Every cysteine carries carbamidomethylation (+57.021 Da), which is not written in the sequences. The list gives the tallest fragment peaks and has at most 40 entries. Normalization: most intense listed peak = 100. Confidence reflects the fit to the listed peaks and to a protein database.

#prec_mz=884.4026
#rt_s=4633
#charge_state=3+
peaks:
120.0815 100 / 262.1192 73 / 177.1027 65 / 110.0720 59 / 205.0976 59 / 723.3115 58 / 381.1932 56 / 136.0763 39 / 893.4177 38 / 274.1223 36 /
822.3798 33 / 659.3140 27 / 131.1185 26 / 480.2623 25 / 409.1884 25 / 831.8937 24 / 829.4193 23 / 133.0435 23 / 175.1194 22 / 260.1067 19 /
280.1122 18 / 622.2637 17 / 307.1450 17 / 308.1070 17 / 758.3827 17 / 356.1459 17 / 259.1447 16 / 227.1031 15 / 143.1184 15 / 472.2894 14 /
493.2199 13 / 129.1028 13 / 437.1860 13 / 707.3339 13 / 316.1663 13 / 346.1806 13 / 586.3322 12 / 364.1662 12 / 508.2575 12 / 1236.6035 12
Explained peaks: y1 +R at 175.1194, y3 +NG at 346.1806, y4 +M(ox) at 493.2199, y5 +E at 622.2637, y6 +T at 723.3115, y7 +V at 822.3798, y8 +A at 893.4177, y10 +TK(gg) at 1236.6035, y14++ at 831.8937, b2 +GF at 205.0976, b3 +G at 262.1192, b4 +F at 409.1884, b5 +V at 508.2575, y6-CH4SO at 659.3140, y7-CH4SO at 758.3827, y8-CH4SO at 829.4193, a2 at 177.1027, a4 at 381.1932, a5 at 480.2623, internal-PE at 227.1031, internal-VC at 260.1067, internal-CF-CO at 280.1122, internal-CF at 308.1070, internal-PEE at 356.1459, F immonium at 120.0815, C(cam) immonium at 133.0435
Best candidate: GFGFVCFSSPEEATK(gg)AVTEM(ox)NGR - secure, 99%
PTMs: a diglycine remnant of ubiquitin on K15 and oxidation on M20
Mass error: +2.6 ppm
Precursor neutral mass: 2650.186 Da

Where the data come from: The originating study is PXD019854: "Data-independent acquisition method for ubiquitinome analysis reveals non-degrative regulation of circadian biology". The sample is from Homo sapiens. Recorded for this sample: strain: U2OS; material: cells; treatment: MG132 (proteasome inhibitor); dose: 10 µM; time: 4 h; medium: DMEM with 10% fetal bovine serum; extract: diGly (K-ε-GG) antibody enrichment; fraction: pool P1. The proteins had been digested by trypsin. The instrument in this experiment was Q Exactive; ions were fragmented by HCD.